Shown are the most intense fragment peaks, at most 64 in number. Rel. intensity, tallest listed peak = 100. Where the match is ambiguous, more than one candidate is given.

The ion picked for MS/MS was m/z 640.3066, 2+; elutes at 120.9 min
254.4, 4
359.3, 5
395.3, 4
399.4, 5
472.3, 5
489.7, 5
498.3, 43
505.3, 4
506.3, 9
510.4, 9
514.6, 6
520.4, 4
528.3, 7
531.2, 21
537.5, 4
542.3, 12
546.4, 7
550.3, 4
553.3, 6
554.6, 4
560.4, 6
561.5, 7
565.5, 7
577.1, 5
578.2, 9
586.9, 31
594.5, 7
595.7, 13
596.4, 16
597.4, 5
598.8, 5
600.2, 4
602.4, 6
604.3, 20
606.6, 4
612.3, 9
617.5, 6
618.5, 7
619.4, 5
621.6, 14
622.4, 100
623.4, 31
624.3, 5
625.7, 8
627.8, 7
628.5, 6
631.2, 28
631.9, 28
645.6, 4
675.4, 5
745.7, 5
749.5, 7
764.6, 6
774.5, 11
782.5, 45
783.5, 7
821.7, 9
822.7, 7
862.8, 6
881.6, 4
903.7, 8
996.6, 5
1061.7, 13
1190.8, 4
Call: AVLDVFEEGTEA
P(correct): 0.99
Could also be: nothing close
Modifications: none; Intensity explained: 26%; Cleavages seen: 7 of 11; Protein match: Alpha-1-antichymotrypsin (SERPINA3, P01011); Protein's organism: Homo sapiens; Termini: one end was not made by the enzyme; Residues the ladder does not order: A1-L3, G9-T10, E11-A12
Identified fragments: y5 (506.3), y7 (782.5), y8 (881.6), y9 (996.6), b4 (399.4), b5 (498.3), b6 (645.6), b7 (774.5), b8 (903.7), b10 (1061.7), y4-H2O (359.3), precursor-H2O++ (631.2), y7 iso1 (783.5)

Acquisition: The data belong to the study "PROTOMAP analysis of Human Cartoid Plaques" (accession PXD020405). Source species: Homo sapiens. The study compares the proteome of ruptured (ulcerated) regions of human carotid atherosclerotic plaques with stable plaque tissue from the same specimens, using the PROTOMAP approach. Recorded for this sample: material: carotid atherosclerotic plaque tissue; clinical group: carotid atherosclerosis; method: SDS-PAGE in-gel tryptic digest, label-free LC-MS/MS; fraction: gel band 10. Protein cleavage by trypsin. Peptide fragmentation: CID. Fragment masses are of low resolution, good to about 0.5 m/z.